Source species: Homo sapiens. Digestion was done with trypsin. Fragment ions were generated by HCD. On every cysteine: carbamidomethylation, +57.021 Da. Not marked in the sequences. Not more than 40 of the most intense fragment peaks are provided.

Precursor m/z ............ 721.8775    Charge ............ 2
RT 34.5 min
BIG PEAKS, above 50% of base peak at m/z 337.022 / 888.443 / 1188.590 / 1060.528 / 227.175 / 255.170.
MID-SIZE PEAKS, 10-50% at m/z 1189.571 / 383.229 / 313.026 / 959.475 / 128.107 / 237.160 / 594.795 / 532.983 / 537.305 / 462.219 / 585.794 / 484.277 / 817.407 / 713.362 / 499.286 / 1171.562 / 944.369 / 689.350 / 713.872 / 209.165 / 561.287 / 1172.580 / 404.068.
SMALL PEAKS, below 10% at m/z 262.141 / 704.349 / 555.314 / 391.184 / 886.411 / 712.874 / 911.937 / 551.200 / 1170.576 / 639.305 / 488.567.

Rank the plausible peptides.
(ac)-LVQTAAQQVAEDK (confident)

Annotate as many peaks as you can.
  262.141 y2
  391.184 y3
  462.219 y4
  561.287 y5
  689.350 y6
  817.407 y7
  888.443 y8
  959.475 y9
  1060.528 y10
  1188.590 y11
  594.795 y11^2
  255.170 b2
  383.229 b3
  484.277 b4
  555.314 b5
  1170.576 y11-H2O
  1171.562 y11-NH3
  585.794 y11-H2O^2
  237.160 b2-H2O
  537.305 b5-H2O
  128.107 a1
  227.175 a2
  712.874 parent-H2O^2
  713.362 parent-NH3^2